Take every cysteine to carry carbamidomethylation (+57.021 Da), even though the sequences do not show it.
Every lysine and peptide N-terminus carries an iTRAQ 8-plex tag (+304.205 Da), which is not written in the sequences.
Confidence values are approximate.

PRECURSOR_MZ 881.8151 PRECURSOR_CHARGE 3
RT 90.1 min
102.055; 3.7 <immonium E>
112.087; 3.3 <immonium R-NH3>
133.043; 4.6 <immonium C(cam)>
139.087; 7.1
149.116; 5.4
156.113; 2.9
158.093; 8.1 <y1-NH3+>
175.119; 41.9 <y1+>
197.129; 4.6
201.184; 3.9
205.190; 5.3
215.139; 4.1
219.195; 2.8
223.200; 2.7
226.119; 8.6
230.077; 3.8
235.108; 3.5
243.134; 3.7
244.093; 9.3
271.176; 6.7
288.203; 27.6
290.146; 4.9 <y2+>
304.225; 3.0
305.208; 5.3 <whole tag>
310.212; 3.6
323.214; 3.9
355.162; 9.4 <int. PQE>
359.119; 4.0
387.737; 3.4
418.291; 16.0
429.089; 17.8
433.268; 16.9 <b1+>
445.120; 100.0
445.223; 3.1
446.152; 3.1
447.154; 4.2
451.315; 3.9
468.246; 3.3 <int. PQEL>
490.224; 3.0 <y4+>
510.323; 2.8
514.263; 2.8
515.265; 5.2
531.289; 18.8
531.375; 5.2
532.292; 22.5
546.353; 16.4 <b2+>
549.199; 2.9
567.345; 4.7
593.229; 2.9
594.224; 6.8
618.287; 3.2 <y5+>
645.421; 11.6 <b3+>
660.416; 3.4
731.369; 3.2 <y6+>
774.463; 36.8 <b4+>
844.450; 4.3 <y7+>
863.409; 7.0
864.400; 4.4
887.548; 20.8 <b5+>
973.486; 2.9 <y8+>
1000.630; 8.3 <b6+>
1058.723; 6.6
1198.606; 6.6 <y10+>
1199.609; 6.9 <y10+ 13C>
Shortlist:
  QLVEIILTACPQELIQAEDR [firm]
Mods: only the fixed ones
Theoretical neutral mass: 2642.4256 Da
Intensity explained: 38%
Bond coverage: 14 of 19
Protein match: Nucleoporin 205 (Nup205, A0A8I5ZJ67)
Position in protein: 1329-1348
Precursor neutral mass: 2642.423 Da
Order not fixed by the main ion series: L7-C10, P11-Q12, A17-E18

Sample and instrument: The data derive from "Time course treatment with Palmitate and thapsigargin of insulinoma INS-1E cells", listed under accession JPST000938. The analysed material came from Rattus rattus. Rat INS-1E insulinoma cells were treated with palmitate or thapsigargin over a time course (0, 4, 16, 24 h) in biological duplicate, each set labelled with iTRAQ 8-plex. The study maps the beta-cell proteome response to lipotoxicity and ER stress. Proteolysis was carried out with trypsin. Note that the data were acquired on LTQ Orbitrap Velos with HCD fragmentation.